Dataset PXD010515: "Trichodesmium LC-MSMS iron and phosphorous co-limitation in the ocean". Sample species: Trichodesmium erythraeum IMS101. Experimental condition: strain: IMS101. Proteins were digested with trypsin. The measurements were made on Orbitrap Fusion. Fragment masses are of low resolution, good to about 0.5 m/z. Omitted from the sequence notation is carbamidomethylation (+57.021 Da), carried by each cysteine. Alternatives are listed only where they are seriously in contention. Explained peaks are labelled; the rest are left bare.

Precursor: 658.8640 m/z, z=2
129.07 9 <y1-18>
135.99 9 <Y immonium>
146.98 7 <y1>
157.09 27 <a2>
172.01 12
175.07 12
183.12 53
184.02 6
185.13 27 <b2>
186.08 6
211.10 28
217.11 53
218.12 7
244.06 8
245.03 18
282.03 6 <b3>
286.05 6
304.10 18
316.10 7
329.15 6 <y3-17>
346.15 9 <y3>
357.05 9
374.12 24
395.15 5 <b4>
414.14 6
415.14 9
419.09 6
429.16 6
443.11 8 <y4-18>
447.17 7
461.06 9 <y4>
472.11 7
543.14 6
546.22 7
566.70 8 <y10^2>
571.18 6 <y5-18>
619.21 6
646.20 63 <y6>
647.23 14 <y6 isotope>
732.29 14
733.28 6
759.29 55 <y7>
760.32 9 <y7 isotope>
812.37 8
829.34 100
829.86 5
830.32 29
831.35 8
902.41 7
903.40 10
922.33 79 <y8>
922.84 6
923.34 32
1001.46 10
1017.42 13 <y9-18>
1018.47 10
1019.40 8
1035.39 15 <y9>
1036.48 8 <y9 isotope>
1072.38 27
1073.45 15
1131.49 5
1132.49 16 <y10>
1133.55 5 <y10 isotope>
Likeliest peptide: ALPIYIGQDQAK - 99%
Theoretical neutral mass: 1315.7136 Da
Mass error: -0.1 ppm
Intensity explained: 40%